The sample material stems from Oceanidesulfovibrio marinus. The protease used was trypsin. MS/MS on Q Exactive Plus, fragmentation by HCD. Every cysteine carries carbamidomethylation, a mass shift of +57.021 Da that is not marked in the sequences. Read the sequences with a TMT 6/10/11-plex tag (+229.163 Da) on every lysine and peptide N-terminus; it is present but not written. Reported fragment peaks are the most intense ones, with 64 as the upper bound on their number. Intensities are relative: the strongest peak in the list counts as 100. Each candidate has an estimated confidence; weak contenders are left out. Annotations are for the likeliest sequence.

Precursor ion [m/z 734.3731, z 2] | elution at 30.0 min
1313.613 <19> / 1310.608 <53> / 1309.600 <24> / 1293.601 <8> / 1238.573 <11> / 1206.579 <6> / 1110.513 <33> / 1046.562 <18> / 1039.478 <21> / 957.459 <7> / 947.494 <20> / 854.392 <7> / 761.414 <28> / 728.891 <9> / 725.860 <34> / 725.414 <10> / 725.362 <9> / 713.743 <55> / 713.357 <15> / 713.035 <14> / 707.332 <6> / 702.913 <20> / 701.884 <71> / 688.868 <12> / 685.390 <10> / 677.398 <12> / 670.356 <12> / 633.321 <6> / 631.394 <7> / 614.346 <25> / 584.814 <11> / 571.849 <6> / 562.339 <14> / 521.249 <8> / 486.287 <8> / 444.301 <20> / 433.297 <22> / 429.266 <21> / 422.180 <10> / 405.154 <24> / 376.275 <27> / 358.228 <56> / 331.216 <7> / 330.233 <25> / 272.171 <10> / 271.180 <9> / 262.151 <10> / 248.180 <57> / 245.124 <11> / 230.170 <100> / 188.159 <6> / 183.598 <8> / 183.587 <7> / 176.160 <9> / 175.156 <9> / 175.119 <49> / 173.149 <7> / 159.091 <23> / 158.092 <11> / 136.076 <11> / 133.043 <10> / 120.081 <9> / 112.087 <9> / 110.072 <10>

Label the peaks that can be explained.
175.119 = y1 +R, 262.151 = y2 +S, 422.180 = y3 +C, 521.249 = y4 +V, 707.332 = y5 +W, 854.392 = y6 +F, 1039.478 = y8 +GQ, 1110.513 = y9 +A, 358.228 = b1 +Q, 429.266 = b2 +A, 486.287 = b3 +G, 614.346 = b4 +Q, 761.414 = b5 +F, 947.494 = b6 +W, 1046.562 = b7 +V, 158.092 = y1-NH3, 245.124 = y2-NH3, 405.154 = y3-NH3, 330.233 = a1, 725.362 = p-H2O++, 725.860 = p-NH3++, 112.087 = Imm-R-NH3, 120.081 = Imm-F, 133.043 = Imm-C(cam), 159.091 = Imm-W, 230.170 = cleaved tag

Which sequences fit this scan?
QAGQFWVCSR 0.99

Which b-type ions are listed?
b1, b2, b3, b4, b5, b6 and b7.

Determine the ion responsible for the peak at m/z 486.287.
The ion b3 gives the peak at m/z 486.287; it corresponds to the first 3 residues (QAG), charge 1+.